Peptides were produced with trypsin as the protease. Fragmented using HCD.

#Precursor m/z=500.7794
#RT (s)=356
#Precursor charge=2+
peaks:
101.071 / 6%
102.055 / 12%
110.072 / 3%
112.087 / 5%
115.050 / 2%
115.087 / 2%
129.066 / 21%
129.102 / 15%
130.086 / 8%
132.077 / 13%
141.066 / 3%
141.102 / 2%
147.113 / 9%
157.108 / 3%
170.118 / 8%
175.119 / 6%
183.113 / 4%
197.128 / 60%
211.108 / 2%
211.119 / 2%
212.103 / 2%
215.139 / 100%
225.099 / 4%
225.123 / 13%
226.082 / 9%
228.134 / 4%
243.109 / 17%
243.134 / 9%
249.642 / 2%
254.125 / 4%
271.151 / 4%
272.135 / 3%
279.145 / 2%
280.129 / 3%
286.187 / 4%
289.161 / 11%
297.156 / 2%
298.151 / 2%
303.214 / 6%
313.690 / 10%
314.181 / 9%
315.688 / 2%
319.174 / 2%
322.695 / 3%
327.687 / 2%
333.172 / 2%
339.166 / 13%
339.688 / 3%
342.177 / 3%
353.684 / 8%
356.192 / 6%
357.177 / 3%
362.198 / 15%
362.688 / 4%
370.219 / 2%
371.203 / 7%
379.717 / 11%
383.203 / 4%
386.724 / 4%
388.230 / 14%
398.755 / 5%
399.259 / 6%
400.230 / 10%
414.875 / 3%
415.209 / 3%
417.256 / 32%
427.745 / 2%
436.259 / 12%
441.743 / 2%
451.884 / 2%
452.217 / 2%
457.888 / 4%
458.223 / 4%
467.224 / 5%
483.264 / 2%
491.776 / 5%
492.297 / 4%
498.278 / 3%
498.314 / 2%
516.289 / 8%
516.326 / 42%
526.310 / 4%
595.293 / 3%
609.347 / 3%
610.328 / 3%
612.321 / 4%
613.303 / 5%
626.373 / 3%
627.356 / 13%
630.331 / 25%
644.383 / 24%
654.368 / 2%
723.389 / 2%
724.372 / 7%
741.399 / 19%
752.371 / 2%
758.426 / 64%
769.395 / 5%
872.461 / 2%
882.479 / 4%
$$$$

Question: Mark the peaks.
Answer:
y1 +K: 147.11
y2 +R: 303.21
y3 +N: 417.26
y4 +V: 516.33
y5 +Q: 644.38
y5²⁺: 322.70
y6 +N: 758.43
y6²⁺: 379.72
y7²⁺ +I: 436.26
b2 +EI: 243.13
b3 +N: 357.18
y1-H2O: 129.10
y1-NH3: 130.09
y2-NH3: 286.19
y3-NH3: 400.23
y4-H2O: 498.31
y5-NH3: 627.36
y5-NH3²⁺: 314.18
y6-NH3: 741.40
y6-NH3²⁺: 371.20
y7-NH3²⁺: 427.75
b2-H2O: 225.12
b3-H2O: 339.17
b4-H2O: 467.22
a1: 102.06
a2: 215.14
precursor-H2O²⁺: 491.78
internal IN: 228.13
internal NQ: 243.11
internal NR: 271.15
internal NQV: 342.18
internal INQ: 356.19
internal VNR: 370.22
internal QVNR: 498.28
Q immonium: 101.07
R-NH3 immonium: 112.09

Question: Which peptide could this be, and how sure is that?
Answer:
- EINQVNRK [0.99]

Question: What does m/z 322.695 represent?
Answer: The peak at m/z 322.695 is assigned to y5²⁺, which represents the last 5 residues (QVNRK), charge 2+.

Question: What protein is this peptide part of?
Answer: Glycoprotein-N-acetylgalactosamine 3-beta-galactosyltransferase 1 (C1galt1, Q9JJ06), residues 346 to 353.

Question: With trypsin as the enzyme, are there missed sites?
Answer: The count is 1, after R7.